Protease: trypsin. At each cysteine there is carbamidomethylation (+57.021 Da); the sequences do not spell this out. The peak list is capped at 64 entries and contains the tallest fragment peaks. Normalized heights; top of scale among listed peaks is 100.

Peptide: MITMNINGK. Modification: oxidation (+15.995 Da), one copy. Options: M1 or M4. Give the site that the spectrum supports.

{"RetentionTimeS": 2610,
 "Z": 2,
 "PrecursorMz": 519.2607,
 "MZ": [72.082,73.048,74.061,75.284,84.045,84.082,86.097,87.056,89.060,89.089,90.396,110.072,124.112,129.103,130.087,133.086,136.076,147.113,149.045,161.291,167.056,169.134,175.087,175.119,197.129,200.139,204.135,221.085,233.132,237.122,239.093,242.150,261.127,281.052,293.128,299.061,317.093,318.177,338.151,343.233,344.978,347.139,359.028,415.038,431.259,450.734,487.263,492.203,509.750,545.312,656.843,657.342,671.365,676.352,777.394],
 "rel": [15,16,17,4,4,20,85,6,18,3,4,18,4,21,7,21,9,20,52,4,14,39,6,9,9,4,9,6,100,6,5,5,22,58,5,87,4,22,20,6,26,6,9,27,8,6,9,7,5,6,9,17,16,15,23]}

The peptide is M[Oxidation]ITMNINGK; the site is M1. Checked against b2+ at 261.127, y6+ at 676.352 and y7+ at 777.394: M1 fits, no fit for M4.

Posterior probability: 99%
Assigned peaks: 74.061 = imm(T) | 84.082 = imm(K-NH3) | 86.097 = imm(L/I) | 87.056 = imm(N) | 129.103 = y1-H2O+ | 130.087 = y1-NH3+ | 147.113 = y1+ | 197.129 = b2-CH4SO+ | 204.135 = y2+ | 233.132 = a2+ | 261.127 = b2+ | 318.177 = y3+ | 347.139 = internal TMN | 431.259 = y4+ | 487.263 = p-CH4SO++ | 676.352 = y6+ | 777.394 = y7+